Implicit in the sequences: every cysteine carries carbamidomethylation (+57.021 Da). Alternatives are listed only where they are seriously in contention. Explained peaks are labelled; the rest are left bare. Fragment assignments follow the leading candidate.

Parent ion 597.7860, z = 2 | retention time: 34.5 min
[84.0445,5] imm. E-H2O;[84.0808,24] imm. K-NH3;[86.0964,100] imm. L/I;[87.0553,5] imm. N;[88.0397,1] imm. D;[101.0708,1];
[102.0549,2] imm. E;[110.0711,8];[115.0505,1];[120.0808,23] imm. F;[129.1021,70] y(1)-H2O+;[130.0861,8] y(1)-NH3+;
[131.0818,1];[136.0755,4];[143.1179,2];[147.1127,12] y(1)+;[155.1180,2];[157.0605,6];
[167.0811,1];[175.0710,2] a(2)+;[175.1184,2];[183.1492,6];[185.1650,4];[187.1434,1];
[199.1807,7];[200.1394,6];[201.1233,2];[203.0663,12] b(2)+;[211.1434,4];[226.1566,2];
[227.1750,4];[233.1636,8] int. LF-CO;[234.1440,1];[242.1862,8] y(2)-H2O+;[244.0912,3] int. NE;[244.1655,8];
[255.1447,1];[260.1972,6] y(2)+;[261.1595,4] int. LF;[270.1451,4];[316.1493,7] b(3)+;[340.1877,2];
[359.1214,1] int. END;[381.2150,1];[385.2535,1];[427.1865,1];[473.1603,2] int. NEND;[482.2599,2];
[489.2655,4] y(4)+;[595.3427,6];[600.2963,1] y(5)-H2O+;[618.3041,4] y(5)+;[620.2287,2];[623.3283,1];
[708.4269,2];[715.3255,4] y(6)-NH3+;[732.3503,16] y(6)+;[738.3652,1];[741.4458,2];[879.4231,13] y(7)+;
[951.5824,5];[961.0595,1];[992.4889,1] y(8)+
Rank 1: SDLFNENDLK 0.99
Elemental formula: C51H79N13O20; Precursor error: +0.8 ppm; Bonds covered: 7 of 9; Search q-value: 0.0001; From protein: Valine--tRNA ligase (valS, A0A3N5CI32); Location: 473-482; Species: Helicobacter pylori; Measured neutral mass: 1193.557 Da

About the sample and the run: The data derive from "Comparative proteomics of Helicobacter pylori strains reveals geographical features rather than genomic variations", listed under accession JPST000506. Recorded for this sample: organism: Helicobacter pylori. Peptides were generated by digestion with trypsin.